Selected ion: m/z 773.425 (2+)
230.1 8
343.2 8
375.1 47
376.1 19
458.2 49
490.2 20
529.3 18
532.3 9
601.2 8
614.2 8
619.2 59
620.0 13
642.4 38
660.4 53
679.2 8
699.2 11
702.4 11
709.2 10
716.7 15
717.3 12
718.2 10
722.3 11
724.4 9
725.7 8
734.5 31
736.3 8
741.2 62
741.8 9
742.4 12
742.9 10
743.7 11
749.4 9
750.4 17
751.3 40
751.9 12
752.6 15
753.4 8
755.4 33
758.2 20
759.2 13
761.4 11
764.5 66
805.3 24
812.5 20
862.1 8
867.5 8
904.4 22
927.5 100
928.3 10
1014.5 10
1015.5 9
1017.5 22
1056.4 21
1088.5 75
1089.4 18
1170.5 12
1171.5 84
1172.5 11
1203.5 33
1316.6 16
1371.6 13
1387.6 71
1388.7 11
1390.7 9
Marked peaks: 375.1 y3 +LSR, 490.2 y4 +D, 619.2 y5 +E, 734.5 y6 +D, 805.3 y7 +A, 904.4 y8 +V, 1017.5 y9 +L, 1088.5 y10 +A, 1203.5 y11 +D, 343.2 b1 +(tmt)-L, 458.2 b2 +D, 529.3 b3 +A, 642.4 b4 +L, 812.5 b6 +VA, 927.5 b7 +D, 1056.4 b8 +E, 1171.5 b9 +D, 1371.6 b11 +LS, 601.2 y5-H2O, 717.3 y6-NH3, 764.5 p-H2O²⁺, 928.3 b7 isotope, 1089.4 y10 isotope, 1172.5 b9 isotope
Candidate: (tmt)-LDALVADEDLSR
Posterior probability: 99%
Modifications: a TMT 6/10/11-plex tag on the N-terminus
Cleavages seen: 10 of 11
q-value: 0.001
Source protein: ATP-dependent protease ATPase subunit HslU (hslU, P0A6H6)
Position in protein: 429-440
Neutral mass: 1544.835 Da
Specificity: one end was not made by the enzyme
Residues the ladder does not order: L10-S11

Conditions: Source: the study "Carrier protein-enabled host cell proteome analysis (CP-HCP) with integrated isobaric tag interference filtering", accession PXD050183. The material is from Escherichia coli. Experimental condition: strain: DH5-alpha; material: cell lysate digest; medium: LB broth. Enzyme used for proteolysis: trypsin. Which instrument and fragmentation? Orbitrap Fusion and CID. Low-resolution MS/MS; allow 0.5 m/z on fragment masses.